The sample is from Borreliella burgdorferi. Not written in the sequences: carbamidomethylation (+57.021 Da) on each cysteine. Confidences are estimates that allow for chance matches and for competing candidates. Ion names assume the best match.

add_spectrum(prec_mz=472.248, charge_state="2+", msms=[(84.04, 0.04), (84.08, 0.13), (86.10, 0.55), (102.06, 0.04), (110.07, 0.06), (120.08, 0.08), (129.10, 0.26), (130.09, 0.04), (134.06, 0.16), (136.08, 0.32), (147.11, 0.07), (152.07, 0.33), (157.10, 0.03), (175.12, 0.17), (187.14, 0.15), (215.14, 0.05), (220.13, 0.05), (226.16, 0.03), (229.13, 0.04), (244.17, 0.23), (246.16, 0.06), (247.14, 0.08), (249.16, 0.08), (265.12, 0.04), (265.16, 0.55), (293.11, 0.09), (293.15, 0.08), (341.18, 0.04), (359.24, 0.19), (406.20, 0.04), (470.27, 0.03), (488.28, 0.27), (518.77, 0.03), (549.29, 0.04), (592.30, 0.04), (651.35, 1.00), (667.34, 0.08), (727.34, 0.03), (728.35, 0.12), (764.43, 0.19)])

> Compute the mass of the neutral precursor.
First m/z − 1.00728, then × 2: 942.481 Da.

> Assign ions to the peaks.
{"84.04": "immonium E-H2O", "86.10": "immonium L/I", "102.06": "immonium E", "175.12": "y1+", "229.13": "y2-NH3+", "246.16": "y2+", "359.24": "y3+", "470.27": "y4-H2O+", "488.28": "y4+"}

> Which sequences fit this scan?
(+42.01)-LDNAELAR - 99%